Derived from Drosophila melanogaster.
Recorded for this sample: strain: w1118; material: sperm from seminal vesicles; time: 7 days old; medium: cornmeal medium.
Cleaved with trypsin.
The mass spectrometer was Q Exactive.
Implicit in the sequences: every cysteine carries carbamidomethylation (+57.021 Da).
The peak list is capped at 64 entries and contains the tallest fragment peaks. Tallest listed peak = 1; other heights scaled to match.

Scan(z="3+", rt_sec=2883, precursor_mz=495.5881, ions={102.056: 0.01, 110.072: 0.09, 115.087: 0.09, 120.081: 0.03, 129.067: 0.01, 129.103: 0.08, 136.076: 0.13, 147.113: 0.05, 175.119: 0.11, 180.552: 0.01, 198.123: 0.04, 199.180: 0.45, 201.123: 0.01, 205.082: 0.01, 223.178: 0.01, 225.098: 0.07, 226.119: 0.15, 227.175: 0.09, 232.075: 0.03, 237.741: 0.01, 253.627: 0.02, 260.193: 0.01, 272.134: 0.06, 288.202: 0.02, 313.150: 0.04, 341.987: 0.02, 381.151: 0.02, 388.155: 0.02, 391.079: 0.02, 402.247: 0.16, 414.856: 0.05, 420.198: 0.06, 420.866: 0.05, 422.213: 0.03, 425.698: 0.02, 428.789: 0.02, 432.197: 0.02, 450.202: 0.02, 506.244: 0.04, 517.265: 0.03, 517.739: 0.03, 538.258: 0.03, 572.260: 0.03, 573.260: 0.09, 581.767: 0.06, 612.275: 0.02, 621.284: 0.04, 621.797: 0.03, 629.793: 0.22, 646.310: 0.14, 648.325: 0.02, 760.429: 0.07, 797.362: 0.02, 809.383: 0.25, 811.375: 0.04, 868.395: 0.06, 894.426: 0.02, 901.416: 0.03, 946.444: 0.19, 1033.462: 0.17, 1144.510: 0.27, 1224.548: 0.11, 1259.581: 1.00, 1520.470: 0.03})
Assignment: LLPQSHYEDNLR
Assignment confidence: 0.99
Mods: none; Chemical formula: C65H101N19O21; Monoisotopic mass: 1483.7419 Da; Precursor mass error: +0.4 ppm; Matched intensity: 53%; Backbone bonds with an ion: 9 of 11; Source protein: Dynein heavy chain at 62B (Dhc62B, Q7KVA7); Residues the ladder does not order: P3-Q4
Peak identities: 175.119 -> y1, 288.202 -> y2, 402.247 -> y3, 517.265 -> y4, 646.310 -> y5, 809.383 -> y6, 946.444 -> y7, 1033.462 -> y8, 629.793 -> y10²⁺, 420.198 -> y10³⁺, 227.175 -> b2, 1144.510 -> y9-NH3, 572.260 -> y9-H2O²⁺, 621.284 -> y10-NH3²⁺, 199.180 -> a2, 198.123 -> internal PQ-CO, 225.098 -> internal SH, 226.119 -> internal PQ, 313.150 -> internal PQS, 102.056 -> imm E, 110.072 -> imm H, 136.076 -> imm Y